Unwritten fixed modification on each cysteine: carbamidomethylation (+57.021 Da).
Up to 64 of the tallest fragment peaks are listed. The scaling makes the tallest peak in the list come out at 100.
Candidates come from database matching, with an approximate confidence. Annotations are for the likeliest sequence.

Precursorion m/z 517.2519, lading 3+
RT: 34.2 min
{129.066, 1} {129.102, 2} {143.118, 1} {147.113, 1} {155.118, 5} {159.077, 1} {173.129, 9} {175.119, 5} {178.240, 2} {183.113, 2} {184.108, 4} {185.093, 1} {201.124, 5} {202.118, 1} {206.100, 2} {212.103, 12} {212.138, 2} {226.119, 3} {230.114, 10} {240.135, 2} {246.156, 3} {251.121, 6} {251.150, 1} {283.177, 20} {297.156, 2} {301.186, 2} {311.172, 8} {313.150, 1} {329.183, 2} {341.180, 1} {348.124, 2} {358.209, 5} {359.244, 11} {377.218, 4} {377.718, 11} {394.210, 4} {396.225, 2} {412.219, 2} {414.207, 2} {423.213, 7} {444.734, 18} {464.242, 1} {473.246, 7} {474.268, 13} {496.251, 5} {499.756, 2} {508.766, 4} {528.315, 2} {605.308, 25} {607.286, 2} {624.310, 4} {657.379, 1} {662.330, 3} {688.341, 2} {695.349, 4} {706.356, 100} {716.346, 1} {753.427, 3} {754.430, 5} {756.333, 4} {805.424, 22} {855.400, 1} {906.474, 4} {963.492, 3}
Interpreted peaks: 175.119: y1 +R, 496.251: y4 +GYT, 624.310: y5 +Q, 695.349: y6 +A, 251.150: b2 +IH, 756.333: b6, 855.400: b7 +V, 607.286: y5-NH3
Shortlist:
1) IHN(deam)FNEVAQGYTR - 0.50
2) IHNFN(deam)EVAQGYTR - 0.35
3) something else - 0.15
The site of the modification is ambiguous.

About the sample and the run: Sampled organism(s): Moorella thermoacetica ATCC 39073. Conditions of this sample: strain: ATCC 39073. Digestion protease: trypsin. Run on Orbitrap Fusion Lumos, fragmented with HCD.